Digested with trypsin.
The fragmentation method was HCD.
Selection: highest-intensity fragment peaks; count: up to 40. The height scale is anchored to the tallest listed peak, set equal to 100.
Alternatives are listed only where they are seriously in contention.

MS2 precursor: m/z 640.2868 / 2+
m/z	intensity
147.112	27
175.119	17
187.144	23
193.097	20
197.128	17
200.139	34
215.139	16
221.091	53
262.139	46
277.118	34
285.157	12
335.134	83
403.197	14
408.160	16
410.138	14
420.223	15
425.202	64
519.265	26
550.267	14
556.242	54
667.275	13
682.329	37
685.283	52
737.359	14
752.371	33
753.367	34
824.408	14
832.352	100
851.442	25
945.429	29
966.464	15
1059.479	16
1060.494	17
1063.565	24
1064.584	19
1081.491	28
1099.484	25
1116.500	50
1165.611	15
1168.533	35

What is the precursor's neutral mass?
Using (m/z − 1.00728) × 2, the mass is 1278.559 Da.

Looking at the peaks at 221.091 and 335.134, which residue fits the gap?
The distance between the peaks is 114.043, which fits the residue mass of asparagine (N), 114.043.

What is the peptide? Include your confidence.
YGNLFEMYDK (very strong)

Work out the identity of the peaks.
832.35 is y6 | 335.13 is b3 | 425.20 is y3 | 556.24 is y4 | 221.09 is b2 | 685.28 is y5 | 1116.50 is y9 | 262.14 is y2 | 277.12 is internal FE | 945.43 is y7 | 147.11 is y1 | 193.10 is a2 | 1059.48 is y8 | 408.16 is internal FEM | 410.14 is internal MYD | 667.28 is y5-H2O | 285.16 is internal GNL